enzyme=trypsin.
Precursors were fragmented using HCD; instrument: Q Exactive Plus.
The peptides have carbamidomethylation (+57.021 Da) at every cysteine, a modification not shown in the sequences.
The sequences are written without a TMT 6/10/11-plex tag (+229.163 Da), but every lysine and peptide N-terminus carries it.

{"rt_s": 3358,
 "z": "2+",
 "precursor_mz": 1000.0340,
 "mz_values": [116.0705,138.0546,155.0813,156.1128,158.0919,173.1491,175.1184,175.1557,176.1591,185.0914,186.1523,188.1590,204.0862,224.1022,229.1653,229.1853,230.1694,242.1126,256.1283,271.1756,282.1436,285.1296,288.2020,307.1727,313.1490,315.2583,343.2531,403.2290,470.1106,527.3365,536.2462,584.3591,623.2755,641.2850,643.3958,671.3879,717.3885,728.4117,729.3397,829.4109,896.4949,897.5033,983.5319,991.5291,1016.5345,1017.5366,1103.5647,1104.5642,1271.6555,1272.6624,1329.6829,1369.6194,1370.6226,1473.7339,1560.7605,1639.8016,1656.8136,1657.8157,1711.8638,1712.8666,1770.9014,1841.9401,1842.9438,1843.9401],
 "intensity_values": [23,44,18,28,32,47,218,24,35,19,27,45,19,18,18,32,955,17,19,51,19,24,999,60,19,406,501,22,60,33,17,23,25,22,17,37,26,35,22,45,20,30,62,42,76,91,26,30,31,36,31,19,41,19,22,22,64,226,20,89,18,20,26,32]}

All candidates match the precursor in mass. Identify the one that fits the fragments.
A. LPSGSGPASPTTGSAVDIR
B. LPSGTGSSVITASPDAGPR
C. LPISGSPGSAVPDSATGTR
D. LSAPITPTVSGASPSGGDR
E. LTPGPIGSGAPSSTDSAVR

Candidate A. Matching b and y ions: 16 for A, 5 for B, 3 for C, 3 for D and 3 for E.

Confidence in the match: very high
Identified fragments: 155.08 -> internal GP | 158.09 -> y1-NH3 | 175.12 -> y1 | 185.09 -> internal PS | 224.10 -> internal PSG-H2O | 230.17 -> cleaved tag | 242.11 -> internal PSG | 256.13 -> internal PAS | 271.18 -> y2-NH3 | 288.20 -> y2 | 313.15 -> internal SGPA | 315.26 -> a1 | 343.25 -> b1 | 403.23 -> y3 | 527.34 -> b3 | 584.36 -> b4 | 643.40 -> a5 | 671.39 -> b5 | 717.39 -> y7 | 728.41 -> b6 | 896.49 -> b8 | 983.53 -> b9 | 991.53 -> parent-NH3++ | 1016.53 -> y10 | 1017.54 -> y10 iso1 | 1103.56 -> y11 | 1104.56 -> y11 iso1 | 1271.66 -> y13 | 1272.66 -> y13 iso1 | 1656.81 -> y18 | 1711.86 -> b17